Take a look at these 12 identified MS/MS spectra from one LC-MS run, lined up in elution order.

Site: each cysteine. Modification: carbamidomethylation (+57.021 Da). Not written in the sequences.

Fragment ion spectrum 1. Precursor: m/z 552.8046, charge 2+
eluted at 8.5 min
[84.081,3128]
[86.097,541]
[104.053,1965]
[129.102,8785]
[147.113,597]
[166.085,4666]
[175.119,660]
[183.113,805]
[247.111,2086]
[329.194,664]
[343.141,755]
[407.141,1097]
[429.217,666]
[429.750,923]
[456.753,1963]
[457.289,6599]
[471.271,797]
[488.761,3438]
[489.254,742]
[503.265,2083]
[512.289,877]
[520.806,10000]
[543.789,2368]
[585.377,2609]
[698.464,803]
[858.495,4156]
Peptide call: VM[+15.9949]CLKPGRK - 0.99
Cleavages seen: 6 of 8
Annotation:
m/z 84.08: imm K-NH3
m/z 86.10: imm L/I
m/z 104.05: imm M
m/z 129.10: y1-H2O
m/z 147.11: y1
m/z 183.11: b2-CH4SO
m/z 247.11: b2
m/z 343.14: b3-CH4SO
m/z 407.14: b3
m/z 429.75: y7++
m/z 457.29: y4
m/z 471.27: y8-CH4SO++
m/z 503.27: y8++
m/z 520.81: prec-CH4SO++
m/z 543.79: prec-H2O++
m/z 585.38: y5
m/z 698.46: y6
m/z 858.50: y7

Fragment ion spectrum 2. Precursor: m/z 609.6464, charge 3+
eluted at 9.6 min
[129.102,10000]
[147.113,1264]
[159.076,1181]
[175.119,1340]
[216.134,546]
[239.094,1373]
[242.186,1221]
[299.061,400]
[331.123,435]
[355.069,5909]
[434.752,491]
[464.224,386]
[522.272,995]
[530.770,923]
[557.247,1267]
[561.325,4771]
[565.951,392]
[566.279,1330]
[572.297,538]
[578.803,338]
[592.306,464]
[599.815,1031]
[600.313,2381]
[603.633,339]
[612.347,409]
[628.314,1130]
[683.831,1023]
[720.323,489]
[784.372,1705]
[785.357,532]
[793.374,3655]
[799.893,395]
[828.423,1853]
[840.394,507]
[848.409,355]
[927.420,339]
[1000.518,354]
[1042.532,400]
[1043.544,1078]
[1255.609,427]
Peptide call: LKSDQPDSKTDTINHK - 0.90
Cleavages seen: 6 of 15
Annotation:
m/z 129.10: y1-H2O
m/z 147.11: y1
m/z 242.19: b2
m/z 331.12: int. SDQ
m/z 522.27: y9++
m/z 572.30: b5
m/z 603.63: prec-H2O+++
m/z 612.35: y5
m/z 628.31: y11++
m/z 683.83: y12-NH3++
m/z 784.37: b7
m/z 793.37: y14++
m/z 828.42: y7
m/z 848.41: y15-H2O++
m/z 1043.54: y9
m/z 1255.61: y11

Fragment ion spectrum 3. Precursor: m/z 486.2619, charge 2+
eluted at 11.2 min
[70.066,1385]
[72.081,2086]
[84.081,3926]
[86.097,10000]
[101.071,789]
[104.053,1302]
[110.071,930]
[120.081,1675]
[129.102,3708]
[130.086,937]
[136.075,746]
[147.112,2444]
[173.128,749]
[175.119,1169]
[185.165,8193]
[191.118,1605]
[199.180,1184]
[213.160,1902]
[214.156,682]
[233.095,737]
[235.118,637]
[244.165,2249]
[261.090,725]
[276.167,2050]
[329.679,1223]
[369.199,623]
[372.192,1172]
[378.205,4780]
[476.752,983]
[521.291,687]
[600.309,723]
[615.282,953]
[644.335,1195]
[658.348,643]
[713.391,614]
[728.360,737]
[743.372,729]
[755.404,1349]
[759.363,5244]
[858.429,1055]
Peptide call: IVDSQGQPK - 0.99
Cleavages seen: 5 of 8
Annotation:
m/z 70.07: imm P
m/z 72.08: imm V
m/z 84.08: imm K-NH3
m/z 86.10: imm L/I
m/z 101.07: imm Q
m/z 129.10: y1-H2O
m/z 130.09: y1-NH3
m/z 147.11: y1
m/z 185.17: a2
m/z 213.16: b2
m/z 244.17: y2
m/z 644.34: y6
m/z 728.36: b7
m/z 759.36: y7
m/z 858.43: y8

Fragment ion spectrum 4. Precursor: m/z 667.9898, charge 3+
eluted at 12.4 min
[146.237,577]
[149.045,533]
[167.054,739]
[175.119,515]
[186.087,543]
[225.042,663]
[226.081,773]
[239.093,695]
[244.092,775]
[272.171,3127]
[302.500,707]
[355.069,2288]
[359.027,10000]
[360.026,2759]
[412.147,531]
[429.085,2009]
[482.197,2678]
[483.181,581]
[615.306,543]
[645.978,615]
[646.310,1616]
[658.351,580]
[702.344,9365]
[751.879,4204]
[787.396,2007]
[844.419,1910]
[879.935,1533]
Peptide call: ENANAVGNNAQQHPREPR - 0.90
Cleavages seen: 7 of 17
Annotation:
m/z 175.12: y1
m/z 186.09: int. NA
m/z 226.08: b2-H2O
m/z 244.09: b2
m/z 272.17: y2
m/z 412.15: b4-NH3
m/z 482.20: b5-H2O
m/z 483.18: b5-NH3
m/z 702.34: y12++
m/z 751.88: y13++
m/z 787.40: y14++
m/z 844.42: y15++
m/z 879.94: y16++

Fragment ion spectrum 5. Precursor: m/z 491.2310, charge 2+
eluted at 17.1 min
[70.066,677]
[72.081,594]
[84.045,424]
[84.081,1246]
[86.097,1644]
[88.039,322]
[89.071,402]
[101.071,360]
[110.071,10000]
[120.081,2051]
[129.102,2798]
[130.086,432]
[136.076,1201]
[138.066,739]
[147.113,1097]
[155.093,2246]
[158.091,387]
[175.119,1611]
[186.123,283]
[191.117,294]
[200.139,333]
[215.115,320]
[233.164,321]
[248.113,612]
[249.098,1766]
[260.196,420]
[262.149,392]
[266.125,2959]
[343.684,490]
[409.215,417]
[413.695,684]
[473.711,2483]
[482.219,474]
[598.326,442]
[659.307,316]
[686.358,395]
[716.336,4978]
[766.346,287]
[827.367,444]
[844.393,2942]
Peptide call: HQGSYFSR - 0.99
Cleavages seen: 6 of 7
Annotation:
m/z 84.05: imm Q-NH3
m/z 101.07: imm Q
m/z 110.07: imm H
m/z 120.08: imm F
m/z 136.08: imm Y
m/z 158.09: y1-NH3
m/z 175.12: y1
m/z 248.11: b2-H2O
m/z 249.10: b2-NH3
m/z 262.15: y2
m/z 266.13: b2
m/z 409.22: y3
m/z 413.70: y7-H2O++
m/z 482.22: prec-H2O++
m/z 659.31: y5
m/z 716.34: y6
m/z 827.37: y7-NH3
m/z 844.39: y7

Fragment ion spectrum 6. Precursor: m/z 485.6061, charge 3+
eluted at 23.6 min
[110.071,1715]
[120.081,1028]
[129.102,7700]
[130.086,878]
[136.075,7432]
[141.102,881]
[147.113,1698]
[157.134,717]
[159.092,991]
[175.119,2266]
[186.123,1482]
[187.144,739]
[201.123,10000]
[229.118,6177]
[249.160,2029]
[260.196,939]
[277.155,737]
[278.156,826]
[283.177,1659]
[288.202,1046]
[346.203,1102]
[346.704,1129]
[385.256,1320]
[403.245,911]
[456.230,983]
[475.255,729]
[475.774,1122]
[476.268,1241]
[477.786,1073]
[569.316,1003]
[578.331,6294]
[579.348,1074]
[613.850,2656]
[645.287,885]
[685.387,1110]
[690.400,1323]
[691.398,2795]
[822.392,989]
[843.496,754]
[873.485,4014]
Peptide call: DLAPGKPVKCEIK - 0.90
Cleavages seen: 5 of 12
Annotation:
m/z 129.10: y1-H2O
m/z 130.09: y1-NH3
m/z 147.11: y1
m/z 186.12: int. GK
m/z 201.12: a2
m/z 229.12: b2
m/z 260.20: y2
m/z 283.18: int. PGK
m/z 578.33: y10++
m/z 613.85: y11++
m/z 873.49: y7

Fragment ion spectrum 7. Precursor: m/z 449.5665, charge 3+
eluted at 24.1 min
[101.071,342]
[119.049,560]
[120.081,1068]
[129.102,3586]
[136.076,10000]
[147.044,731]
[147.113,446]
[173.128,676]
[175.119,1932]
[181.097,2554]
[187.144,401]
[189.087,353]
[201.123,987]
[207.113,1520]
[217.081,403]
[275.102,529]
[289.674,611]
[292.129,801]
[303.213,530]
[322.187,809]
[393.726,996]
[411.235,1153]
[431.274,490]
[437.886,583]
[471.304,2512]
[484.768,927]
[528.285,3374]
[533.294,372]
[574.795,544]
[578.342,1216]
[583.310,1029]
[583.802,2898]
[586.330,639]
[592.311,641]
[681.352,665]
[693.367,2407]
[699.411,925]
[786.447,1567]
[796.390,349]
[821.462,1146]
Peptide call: YQSFKDFQKR - 0.99
Cleavages seen: 9 of 9
Annotation:
m/z 101.07: imm Q
m/z 120.08: imm F
m/z 136.08: imm Y
m/z 175.12: y1
m/z 275.10: b2-NH3
m/z 289.67: y4++
m/z 292.13: b2
m/z 303.21: y2
m/z 411.24: y6++
m/z 431.27: y3
m/z 484.77: y7++
m/z 528.29: y8++
m/z 578.34: y4
m/z 583.31: y9-H2O++
m/z 583.80: y9-NH3++
m/z 592.31: y9++
m/z 693.37: y5
m/z 821.46: y6

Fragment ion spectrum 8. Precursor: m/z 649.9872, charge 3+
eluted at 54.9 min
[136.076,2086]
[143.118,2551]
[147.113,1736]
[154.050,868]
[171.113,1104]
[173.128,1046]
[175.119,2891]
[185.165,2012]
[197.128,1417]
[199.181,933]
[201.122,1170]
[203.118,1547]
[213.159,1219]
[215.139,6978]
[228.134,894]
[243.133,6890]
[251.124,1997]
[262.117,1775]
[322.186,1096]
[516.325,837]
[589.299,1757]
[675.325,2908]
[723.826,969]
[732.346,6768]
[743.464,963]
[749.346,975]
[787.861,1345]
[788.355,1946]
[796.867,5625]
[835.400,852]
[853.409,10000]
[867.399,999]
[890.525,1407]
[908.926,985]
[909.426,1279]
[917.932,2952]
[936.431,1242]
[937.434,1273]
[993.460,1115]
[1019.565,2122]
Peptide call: LELENGDEEERFAAVAR - 0.90
Cleavages seen: 7 of 16
Annotation:
m/z 143.12: int. AV-CO
m/z 171.11: int. AV
m/z 175.12: y1
m/z 215.14: a2
m/z 243.13: b2
m/z 589.30: y10++
m/z 675.33: y12++
m/z 723.83: y13-NH3++
m/z 732.35: y13++
m/z 787.86: y14-H2O++
m/z 788.36: y14-NH3++
m/z 796.87: y14++
m/z 853.41: y15++
m/z 908.93: y16-H2O++
m/z 909.43: y16-H2O++ 13C
m/z 917.93: y16++

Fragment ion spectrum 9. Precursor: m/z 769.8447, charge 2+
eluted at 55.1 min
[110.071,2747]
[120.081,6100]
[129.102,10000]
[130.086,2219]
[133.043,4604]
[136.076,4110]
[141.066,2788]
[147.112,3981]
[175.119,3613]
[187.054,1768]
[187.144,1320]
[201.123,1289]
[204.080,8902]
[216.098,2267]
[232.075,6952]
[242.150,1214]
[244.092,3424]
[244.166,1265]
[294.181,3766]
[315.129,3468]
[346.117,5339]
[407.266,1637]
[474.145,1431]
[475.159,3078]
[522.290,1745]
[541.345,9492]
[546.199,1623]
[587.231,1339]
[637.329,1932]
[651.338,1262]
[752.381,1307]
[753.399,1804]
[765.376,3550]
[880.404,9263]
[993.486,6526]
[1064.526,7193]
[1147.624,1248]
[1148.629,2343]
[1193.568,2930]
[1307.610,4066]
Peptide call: CANEAIDNEDIFK - 0.99
Cleavages seen: 11 of 12
Annotation:
m/z 120.08: imm F
m/z 129.10: y1-H2O
m/z 130.09: y1-NH3
m/z 133.04: a1
m/z 147.11: y1
m/z 204.08: a2
m/z 216.10: int. NE-CO
m/z 232.08: b2
m/z 244.09: int. NE
m/z 294.18: y2
m/z 315.13: int. ANE
m/z 346.12: b3
m/z 407.27: y3
m/z 474.15: int. DNED
m/z 475.16: b4
m/z 522.29: y4
m/z 546.20: b5
m/z 651.34: y5
m/z 765.38: y6
m/z 880.40: y7
m/z 993.49: y8
m/z 1064.53: y9
m/z 1193.57: y10
m/z 1307.61: y11

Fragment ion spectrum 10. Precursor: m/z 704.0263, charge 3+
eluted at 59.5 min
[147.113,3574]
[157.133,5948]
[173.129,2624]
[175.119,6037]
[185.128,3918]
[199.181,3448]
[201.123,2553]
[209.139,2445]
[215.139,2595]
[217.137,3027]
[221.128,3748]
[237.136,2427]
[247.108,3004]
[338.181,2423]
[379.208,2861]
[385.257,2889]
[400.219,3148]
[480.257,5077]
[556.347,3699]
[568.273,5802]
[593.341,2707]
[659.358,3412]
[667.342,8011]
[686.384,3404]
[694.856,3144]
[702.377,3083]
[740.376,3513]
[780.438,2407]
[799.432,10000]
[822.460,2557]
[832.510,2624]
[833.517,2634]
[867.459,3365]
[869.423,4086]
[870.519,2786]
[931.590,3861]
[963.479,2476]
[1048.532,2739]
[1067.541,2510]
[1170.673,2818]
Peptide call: AIEEGSNKTLAESLVTEYR - 0.90
Cleavages seen: 7 of 18
Annotation:
m/z 157.13: a2
m/z 175.12: y1
m/z 185.13: b2
m/z 338.18: y2
m/z 568.27: y4
m/z 667.34: y5
m/z 867.46: y7
m/z 963.48: y17++
m/z 1067.54: y9

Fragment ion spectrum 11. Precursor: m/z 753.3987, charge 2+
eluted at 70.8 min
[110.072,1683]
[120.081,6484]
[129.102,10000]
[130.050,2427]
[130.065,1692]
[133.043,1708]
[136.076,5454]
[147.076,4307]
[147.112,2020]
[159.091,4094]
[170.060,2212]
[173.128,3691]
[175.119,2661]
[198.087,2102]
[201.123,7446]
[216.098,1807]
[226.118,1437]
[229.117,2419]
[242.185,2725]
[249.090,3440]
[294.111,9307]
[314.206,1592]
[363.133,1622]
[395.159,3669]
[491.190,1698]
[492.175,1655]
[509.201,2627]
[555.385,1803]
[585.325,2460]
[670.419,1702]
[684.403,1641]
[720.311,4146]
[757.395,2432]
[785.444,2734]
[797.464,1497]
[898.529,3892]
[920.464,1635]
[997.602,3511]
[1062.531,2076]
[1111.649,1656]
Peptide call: SILKIDDIVNTM[+15.9949]Q - 0.99
Cleavages seen: 10 of 12
Annotation:
m/z 130.05: y1-NH3
m/z 147.08: y1
m/z 173.13: a2
m/z 198.09: int. NT-H2O
m/z 201.12: b2
m/z 216.10: int. NT
m/z 229.12: int. ID
m/z 242.19: int. LK
m/z 249.09: int. TM[+15.9949]
m/z 294.11: y2
m/z 314.21: b3
m/z 363.13: int. NTM[+15.9949]
m/z 395.16: y3
m/z 491.19: y4-H2O
m/z 492.18: y4-NH3
m/z 509.20: y4
m/z 555.39: b5
m/z 670.42: b6
m/z 785.44: b7
m/z 898.53: b8
m/z 997.60: b9
m/z 1111.65: b10

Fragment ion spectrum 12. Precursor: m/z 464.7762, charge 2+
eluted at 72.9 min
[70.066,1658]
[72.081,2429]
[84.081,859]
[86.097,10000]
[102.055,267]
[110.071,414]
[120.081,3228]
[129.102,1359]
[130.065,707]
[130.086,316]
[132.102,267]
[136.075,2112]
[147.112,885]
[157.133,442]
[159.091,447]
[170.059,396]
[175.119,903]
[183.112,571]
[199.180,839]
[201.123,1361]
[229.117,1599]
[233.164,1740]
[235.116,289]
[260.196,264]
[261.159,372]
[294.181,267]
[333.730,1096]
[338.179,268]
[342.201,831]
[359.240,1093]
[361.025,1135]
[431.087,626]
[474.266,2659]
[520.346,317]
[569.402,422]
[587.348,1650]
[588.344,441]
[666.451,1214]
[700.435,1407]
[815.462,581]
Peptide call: LDLIDIAR - 0.99
Cleavages seen: 6 of 7
Annotation:
m/z 86.10: imm L/I
m/z 175.12: y1
m/z 201.12: a2
m/z 229.12: b2
m/z 294.18: y5++
m/z 342.20: b3
m/z 359.24: y3
m/z 474.27: y4
m/z 587.35: y5
m/z 700.44: y6
m/z 815.46: y7

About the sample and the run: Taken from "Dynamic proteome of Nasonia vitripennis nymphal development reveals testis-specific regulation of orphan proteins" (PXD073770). The sample was taken from Nasonia vitripennis. The peptides come from proteins digested with trypsin. Recorded on Q Exactive HF.